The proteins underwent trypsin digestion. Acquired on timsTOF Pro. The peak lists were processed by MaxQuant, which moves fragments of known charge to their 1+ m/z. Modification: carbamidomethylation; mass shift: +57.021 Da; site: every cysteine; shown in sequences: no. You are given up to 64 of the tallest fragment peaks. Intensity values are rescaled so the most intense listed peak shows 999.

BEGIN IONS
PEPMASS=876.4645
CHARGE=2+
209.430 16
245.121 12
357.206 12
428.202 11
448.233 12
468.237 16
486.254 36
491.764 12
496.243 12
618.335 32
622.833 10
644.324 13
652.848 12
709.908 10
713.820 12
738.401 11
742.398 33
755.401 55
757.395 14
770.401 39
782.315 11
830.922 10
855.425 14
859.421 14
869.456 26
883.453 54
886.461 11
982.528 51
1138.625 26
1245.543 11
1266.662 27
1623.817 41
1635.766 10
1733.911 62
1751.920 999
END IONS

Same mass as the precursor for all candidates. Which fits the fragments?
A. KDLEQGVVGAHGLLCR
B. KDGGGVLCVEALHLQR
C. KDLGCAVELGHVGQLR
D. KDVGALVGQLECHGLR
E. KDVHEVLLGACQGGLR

KDLEQGVVGAHGLLCR, option A.

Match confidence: firm, 99%
Fragment ions:
* 448.233 = y3
* 468.237 = b4-H2O
* 486.254 = b4
* 491.764 = y9 2+
* 618.335 = y5
* 652.848 = b13 2+
* 755.401 = y6
* 770.401 = b7
* 869.456 = b8
* 883.453 = y8
* 982.528 = y9
* 1138.625 = y11
* 1266.662 = y12
* 1623.817 = y15
* 1751.920 = precursor